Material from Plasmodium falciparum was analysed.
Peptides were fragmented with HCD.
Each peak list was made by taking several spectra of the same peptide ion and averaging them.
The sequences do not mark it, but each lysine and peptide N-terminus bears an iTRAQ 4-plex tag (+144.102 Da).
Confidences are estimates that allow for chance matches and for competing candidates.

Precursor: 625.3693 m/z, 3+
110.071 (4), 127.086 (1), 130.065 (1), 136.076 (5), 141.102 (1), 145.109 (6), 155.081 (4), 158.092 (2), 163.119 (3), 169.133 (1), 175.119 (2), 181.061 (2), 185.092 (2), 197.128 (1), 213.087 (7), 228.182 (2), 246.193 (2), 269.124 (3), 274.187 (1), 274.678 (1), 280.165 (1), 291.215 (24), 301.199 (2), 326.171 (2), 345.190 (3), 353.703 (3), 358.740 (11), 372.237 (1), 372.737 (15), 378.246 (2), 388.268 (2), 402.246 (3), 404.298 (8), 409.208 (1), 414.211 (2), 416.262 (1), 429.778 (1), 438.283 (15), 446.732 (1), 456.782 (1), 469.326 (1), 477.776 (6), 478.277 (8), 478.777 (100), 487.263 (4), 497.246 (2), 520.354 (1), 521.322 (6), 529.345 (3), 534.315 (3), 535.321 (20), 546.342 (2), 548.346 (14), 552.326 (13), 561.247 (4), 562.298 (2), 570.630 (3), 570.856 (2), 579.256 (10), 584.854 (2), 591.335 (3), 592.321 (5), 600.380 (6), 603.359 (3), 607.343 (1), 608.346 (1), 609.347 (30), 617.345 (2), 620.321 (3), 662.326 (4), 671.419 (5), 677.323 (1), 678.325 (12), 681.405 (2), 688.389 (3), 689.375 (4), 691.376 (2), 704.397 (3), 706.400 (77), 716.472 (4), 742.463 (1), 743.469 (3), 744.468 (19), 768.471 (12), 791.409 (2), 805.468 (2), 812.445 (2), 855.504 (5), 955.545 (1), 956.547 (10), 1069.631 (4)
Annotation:
y1 +K	291.215
y2 +F	438.283
y3 +N	552.326
y4 +G	609.347
y5 +P	706.400
y5²⁺	353.703
y6 +V	805.468
b2 +MK	548.346
b2²⁺	274.678
b4 +PV	744.468
b4²⁺	372.737
b6 +PD	956.547
b6²⁺	478.777
b7 +L	1069.631
b7²⁺	535.321
b8²⁺ +V	584.854
y1-NH3	274.187
y3-H2O	534.315
y4-H2O	591.335
y4-NH3	592.321
y5-NH3	689.375
y5-NH3²⁺	345.190
a2	520.354
a4	716.472
int PG-CO	127.086
int PG	155.081
int PV-CO	169.133
int PD-CO	185.092
int PV	197.128
int PD	213.087
int PGN	269.124
int PDL	326.171
int PVPD	409.208
int KPV	469.326
intact tag	145.109
Suggested sequence: MKPVPDLVPGNFK, probability 0.99
Formula: C79[13C]9H144N19[15N]3O20S
Calculated monoisotopic mass: 1873.0861 Da
Explained intensity: 68%
Bond coverage: 9 of 12